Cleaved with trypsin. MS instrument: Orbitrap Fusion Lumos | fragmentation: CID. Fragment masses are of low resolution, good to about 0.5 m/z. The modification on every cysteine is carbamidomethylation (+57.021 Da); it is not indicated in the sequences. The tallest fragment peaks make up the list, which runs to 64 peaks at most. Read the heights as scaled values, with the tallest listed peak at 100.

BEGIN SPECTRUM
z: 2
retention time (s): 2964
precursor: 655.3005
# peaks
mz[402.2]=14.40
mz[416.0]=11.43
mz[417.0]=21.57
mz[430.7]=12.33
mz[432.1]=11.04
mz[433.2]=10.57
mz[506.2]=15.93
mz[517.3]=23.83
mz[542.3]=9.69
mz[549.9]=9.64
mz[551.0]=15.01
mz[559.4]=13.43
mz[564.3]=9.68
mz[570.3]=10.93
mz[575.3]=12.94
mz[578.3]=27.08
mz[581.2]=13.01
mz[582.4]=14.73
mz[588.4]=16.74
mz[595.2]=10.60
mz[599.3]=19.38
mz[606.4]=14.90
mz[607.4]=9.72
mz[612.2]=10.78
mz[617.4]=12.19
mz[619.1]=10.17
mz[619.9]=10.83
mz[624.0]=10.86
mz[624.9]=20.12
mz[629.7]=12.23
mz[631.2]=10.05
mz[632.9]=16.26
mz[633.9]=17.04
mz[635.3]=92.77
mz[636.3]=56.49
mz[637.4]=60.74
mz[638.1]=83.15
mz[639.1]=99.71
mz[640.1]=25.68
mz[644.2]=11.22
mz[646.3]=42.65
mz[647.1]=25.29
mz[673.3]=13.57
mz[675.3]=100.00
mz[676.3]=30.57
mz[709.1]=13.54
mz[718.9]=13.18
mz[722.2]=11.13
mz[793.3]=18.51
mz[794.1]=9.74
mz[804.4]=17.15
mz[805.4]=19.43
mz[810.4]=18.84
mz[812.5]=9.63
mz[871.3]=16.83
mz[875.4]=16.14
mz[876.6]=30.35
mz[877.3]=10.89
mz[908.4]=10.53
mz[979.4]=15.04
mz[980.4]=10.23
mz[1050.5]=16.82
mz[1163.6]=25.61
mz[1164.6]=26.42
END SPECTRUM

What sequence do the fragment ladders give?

From precursor m/z 655.3005 and charge 2+, the neutral mass comes to 1308.586 Da.

y series | from C-terminus | start H2O + H+ (19.018):
y(n) 402.2: +383.2 = a gap, left open
y(n) 517.3: +115.1 = D
y(n) 588.4: +71.1 = A
y(n) 675.3: +86.9 = S
y(n) 804.4: +129.1 = E
y(n) 875.4: +71.0 = A
Gap from the last y ion to MH+: 434.2 = a gap, left open

b series, read from the N-terminus, starting from a proton (1.007):
b(n) 506.2: +505.2 = a gap, left open
b(n) 635.3: +129.1 = E
b(n) 722.2: +86.9 = S
b(n) 793.3: +71.1 = A
b(n) 908.4: +115.1 = D
b(n) 979.4: +71.0 = A
b(n) 1050.5: +71.1 = A
b(n) 1163.6: +113.1 = L/I
Last b ion to MH+ minus water: 128.0 = K/Q

Sequence with mass gaps: [gap 434.2]AESADAAL(K/Q). I and L are not distinguished.

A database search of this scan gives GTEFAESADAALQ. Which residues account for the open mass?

GTEF accounts for the 434.2 gap (calc. 434.180).
Peptide mass: 1308.583 Da (calculated).

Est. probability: 0.99
What each peak is:
675.3 → y7
635.3 → b6
646.3 → parent-H2O++
676.3 → y7 M+1
1163.6 → b12
517.3 → y5
793.3 → b8
804.4 → y8
1050.5 → b11
588.4 → y6
875.4 → y9
506.2 → b5
979.4 → b10
402.2 → y4
722.2 → b7
908.4 → b9
980.4 → b10 M+1
794.1 → b8 M+1